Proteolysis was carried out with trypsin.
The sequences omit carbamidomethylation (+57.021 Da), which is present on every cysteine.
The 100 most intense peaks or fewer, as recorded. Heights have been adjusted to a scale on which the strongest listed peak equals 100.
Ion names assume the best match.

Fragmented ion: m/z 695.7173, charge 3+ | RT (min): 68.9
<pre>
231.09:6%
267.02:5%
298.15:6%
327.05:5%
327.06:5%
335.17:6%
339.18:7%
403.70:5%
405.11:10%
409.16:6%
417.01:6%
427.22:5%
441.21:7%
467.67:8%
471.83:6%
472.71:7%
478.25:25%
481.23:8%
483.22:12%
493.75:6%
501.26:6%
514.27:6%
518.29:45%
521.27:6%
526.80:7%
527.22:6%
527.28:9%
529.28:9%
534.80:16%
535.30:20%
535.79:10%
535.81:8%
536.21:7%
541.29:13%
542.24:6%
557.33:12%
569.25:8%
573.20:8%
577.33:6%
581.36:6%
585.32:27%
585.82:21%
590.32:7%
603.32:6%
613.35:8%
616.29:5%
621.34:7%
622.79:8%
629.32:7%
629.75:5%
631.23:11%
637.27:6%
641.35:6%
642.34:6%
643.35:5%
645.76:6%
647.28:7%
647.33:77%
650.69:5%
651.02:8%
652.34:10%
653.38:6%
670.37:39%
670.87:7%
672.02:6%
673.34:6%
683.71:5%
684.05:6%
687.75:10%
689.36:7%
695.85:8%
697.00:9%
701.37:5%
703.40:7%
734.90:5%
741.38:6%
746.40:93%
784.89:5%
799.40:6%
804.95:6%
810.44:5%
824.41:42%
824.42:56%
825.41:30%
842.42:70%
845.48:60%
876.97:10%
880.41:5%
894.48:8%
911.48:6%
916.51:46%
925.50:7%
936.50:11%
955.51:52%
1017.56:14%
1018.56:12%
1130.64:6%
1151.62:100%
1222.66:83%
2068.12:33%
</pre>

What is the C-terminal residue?
Lysine [K].

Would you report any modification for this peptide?
Modifications to report: none.

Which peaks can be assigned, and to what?
- y5, 518.29
- y6, 647.33
- y7, 746.40
- y8, 845.48
- y9, 916.51
- y10, 1017.56
- y11, 1130.64
- y18 2+, 894.48
- b8, 741.38
- b9, 842.42
- b10, 955.51
- y6-H2O, 629.32
- y12-H2O 2+, 613.35
- y19-NH3 2+, 936.50
- b9-H2O, 824.42
- b12-H2O, 1151.62
- b13-H2O, 1222.66
- y10 M+1, 1018.56

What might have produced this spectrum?
VPTPTGSTTILTAVVEGNVTK - confident

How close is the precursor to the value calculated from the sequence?
The computed m/z is 695.7194; the error is therefore -3.1 ppm.

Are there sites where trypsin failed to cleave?
None present.

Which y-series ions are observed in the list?
y5, y6, y7, y8, y9, y10, y11 and y18.

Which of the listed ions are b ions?
b8, b9 and b10.